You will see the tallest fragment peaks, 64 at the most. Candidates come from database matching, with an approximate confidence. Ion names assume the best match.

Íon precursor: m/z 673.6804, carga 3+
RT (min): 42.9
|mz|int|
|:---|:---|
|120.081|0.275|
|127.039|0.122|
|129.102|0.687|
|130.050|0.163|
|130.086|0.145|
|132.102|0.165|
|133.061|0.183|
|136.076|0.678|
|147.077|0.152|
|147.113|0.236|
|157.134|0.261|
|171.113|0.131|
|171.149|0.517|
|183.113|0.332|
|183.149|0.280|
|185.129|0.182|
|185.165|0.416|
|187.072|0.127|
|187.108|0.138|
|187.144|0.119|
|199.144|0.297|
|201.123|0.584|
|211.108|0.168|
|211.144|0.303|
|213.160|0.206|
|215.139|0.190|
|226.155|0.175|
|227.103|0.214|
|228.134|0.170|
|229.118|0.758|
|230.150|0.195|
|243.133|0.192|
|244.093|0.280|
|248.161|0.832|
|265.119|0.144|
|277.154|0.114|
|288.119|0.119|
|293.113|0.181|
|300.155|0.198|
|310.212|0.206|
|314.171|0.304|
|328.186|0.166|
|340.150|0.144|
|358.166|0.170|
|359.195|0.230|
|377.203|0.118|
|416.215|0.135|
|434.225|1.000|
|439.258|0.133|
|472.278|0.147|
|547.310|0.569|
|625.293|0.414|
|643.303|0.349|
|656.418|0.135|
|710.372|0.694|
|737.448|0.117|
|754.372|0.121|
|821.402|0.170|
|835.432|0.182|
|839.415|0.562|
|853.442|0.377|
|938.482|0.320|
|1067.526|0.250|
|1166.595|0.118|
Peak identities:
- 147.113: y1
- 248.161: y2
- 377.203: y3
- 434.225: y4
- 547.310: y5
- 710.372: y6
- 839.415: y7
- 938.482: y8
- 1067.526: y9
- 1166.595: y10
- 199.144: b2
- 314.171: b3
- 643.303: b7
- 853.442: b9
- 129.102: y1-H2O
- 130.086: y1-NH3
- 230.150: y2-H2O
- 359.195: y3-H2O
- 416.215: y4-H2O
- 821.402: y7-H2O
- 625.293: b7-H2O
- 835.432: b9-H2O
- 171.149: a2
- 171.113: internal LG
- 183.149: internal PL-CO
- 185.165: internal LV-CO
- 187.072: internal GE
- 201.123: internal VE-CO
- 211.108: internal VE-H2O
- 211.144: internal PL
- 213.160: internal LV
- 229.118: internal VE
- 244.093: internal DQ
- 265.119: internal EY-CO
- 277.154: internal YL
- 288.119: internal GET
- 293.113: internal EY
- 300.155: internal LGE
- 310.212: internal PLV
- 328.186: internal VEV
- 439.258: internal PLVE
- 136.076: imm. Y
Proposed peptide: VVDQGGSPLVEVEYLGETK
Confidence in the match: very high
Theoretical neutral mass: 2018.0208 Da; Mass error: -0.7 ppm; Bond coverage: 13 of 18; Residues the ladder does not order: Q4-S7, P8-L9

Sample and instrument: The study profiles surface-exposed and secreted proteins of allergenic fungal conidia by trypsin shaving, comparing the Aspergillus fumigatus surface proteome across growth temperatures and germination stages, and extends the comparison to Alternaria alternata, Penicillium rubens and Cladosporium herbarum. Experimental condition: organism: Alternaria alternata; material: resting conidia. The peptides result from digestion with trypsin. MS/MS acquired on Q Exactive.